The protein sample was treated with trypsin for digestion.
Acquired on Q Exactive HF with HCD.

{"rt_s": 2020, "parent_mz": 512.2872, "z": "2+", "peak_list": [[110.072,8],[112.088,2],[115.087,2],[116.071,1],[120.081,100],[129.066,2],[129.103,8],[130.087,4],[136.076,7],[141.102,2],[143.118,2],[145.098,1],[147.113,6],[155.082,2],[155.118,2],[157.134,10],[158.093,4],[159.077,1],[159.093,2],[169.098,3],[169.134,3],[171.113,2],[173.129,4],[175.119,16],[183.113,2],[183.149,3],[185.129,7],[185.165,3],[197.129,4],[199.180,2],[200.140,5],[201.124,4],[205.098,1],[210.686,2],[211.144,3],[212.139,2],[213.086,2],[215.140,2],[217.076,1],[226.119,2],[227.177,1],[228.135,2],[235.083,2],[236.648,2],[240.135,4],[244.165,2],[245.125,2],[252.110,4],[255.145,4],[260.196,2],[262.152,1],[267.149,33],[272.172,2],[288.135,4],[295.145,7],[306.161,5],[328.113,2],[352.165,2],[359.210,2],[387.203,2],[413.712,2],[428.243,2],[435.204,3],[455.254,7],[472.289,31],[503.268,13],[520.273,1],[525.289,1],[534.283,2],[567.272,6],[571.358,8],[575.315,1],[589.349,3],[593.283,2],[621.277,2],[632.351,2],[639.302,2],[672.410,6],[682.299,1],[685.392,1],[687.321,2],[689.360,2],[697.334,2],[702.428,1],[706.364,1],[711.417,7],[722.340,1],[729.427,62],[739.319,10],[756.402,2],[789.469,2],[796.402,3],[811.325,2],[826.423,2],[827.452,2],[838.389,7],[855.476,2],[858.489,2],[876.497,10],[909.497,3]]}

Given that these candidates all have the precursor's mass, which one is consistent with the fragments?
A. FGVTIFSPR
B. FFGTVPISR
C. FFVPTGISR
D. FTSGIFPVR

B, that is, FFGTVPISR. The b and y ion matches total 5 for A, 10 for B, 5 for C and 2 for D.

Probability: 0.99
Peak labels:
- 120.081: F immonium
- 729.427: y7
- 267.149: a2
- 472.289: y4
- 175.119: y1
- 876.497: y8
- 571.358: y5
- 711.417: y7-H2O
- 295.145: b2
- 672.410: y6
- 173.129: int(TV-CO)
- 201.124: int(TV)
- 197.129: int(VP)
- 158.093: y1-NH3
- 183.149: int(PI-CO)
- 169.134: int(VP-CO)
- 435.204: b4-H2O
- 211.144: int(PI)
- 228.135: y4-NH3(2+)
- 236.648: y4(2+)
- 245.125: y2-NH3
- 858.489: y8-H2O
- 352.165: b3
- 183.113: int(TV-H2O)
- 112.088: R-NH3 immonium
- 262.152: y2
- 205.098: int(FG)
- 159.077: int(GT)